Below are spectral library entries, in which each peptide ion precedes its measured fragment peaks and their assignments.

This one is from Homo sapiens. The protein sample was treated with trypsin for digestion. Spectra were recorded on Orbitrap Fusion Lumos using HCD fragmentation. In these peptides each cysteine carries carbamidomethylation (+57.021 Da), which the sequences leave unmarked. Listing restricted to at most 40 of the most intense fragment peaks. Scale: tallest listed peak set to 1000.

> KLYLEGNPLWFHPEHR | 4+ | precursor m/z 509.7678
    [110.071]=150 imm. H
    [127.050]=80
    [129.102]=173
    [159.091]=134 imm. W
    [172.071]=103 internal GN
    [173.128]=90
    [175.119]=167 y1
    [178.281]=80
    [183.149]=219 internal PL-CO
    [187.107]=116
    [211.144]=148 internal PL
    [249.159]=86 internal LY-CO
    [269.640]=271 y4^2+
    [277.155]=98 internal LY
    [285.134]=90 internal FH
    [312.178]=267 y2
    [338.169]=296 y5^2+
    [391.193]=79
    [397.223]=110 internal PLW
    [405.249]=150 b3
    [406.877]=576 y9^3+
    [411.704]=163 y6^2+
    [433.540]=212
    [471.214]=187 internal WFH
    [496.230]=139 y7-NH3^2+
    [504.743]=723 y7^2+
    [518.333]=325 b4
    [538.273]=1000 y4
    [544.290]=77 internal PLWF
    [561.285]=374 y8^2+
    [609.811]=871 y9^2+
    [647.376]=158 b5
    [675.334]=502 y5
    [681.349]=129 internal PLWFH
    [686.387]=79 b6-H2O
    [704.397]=247 b6
    [801.414]=291 b7-NH3
    [818.439]=378 b7
    [822.399]=310 y6
    [1008.477]=211 y7
Reliability: 0.99

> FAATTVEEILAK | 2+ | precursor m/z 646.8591
    [110.071]=163
    [120.081]=1000 imm. F
    [129.102]=264 y1-H2O
    [136.075]=242
    [159.092]=193
    [175.118]=359
    [178.285]=549
    [185.164]=168
    [187.144]=198
    [191.118]=741 a2
    [203.085]=257
    [215.103]=212
    [219.112]=995 b2
    [290.150]=247 b3
    [314.151]=178
    [331.234]=218 y3
    [342.145]=294
    [492.292]=192
    [530.299]=166
    [605.323]=298
    [689.374]=160
    [702.403]=422 y6
    [713.395]=172
    [752.394]=606
    [776.405]=367
    [780.331]=188
    [801.472]=394 y7
    [805.492]=164
    [851.368]=269
    [862.513]=359
    [865.476]=368
    [902.518]=652 y8
    [949.544]=564
    [950.440]=188
    [951.442]=376
    [979.523]=273
    [990.502]=251
    [1003.566]=482 y9
    [1074.602]=814 y10
    [1145.640]=251 y11
Reliability: 0.99